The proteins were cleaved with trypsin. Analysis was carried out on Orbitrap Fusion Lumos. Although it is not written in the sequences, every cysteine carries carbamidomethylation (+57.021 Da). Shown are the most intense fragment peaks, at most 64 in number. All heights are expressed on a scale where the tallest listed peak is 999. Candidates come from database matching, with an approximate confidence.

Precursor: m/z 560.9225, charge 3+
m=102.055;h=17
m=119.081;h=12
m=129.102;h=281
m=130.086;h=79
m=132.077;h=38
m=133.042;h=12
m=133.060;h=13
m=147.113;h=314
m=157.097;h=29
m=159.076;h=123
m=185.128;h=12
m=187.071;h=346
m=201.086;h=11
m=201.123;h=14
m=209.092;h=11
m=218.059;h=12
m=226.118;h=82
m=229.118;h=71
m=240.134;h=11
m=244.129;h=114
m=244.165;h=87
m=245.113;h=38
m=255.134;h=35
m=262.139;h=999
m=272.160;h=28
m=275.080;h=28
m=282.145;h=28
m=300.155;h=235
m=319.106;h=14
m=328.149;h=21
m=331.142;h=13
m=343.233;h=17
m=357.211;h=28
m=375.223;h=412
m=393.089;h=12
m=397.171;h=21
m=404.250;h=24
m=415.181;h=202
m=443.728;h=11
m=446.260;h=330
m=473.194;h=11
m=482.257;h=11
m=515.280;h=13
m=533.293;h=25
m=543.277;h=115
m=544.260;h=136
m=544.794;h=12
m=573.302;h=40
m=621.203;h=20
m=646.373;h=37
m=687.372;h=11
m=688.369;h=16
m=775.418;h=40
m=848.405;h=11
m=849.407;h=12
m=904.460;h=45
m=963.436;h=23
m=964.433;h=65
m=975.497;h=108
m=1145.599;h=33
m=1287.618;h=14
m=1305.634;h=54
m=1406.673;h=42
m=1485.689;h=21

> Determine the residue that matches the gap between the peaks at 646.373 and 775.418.
gap=129.045; residue=glutamate (E); residue mass=129.043

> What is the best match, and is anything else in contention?
NCTCGLAEELEKEK
Estimated probability: 99%

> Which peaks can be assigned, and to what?
147.113: y1
129.102: y1-H2O
975.497: y8
130.086: y1-NH3
1305.634: y11
904.460: y7
1406.673: y12
775.418: y6
573.302: y10^2
646.373: y5
1145.599: y10
275.080: b2
533.293: y4
404.250: y3
102.055: imm(E)
1287.618: y11-H2O
515.280: y4-H2O
133.042: imm(C(cam))
544.794: y9^2
443.728: y7-H2O^2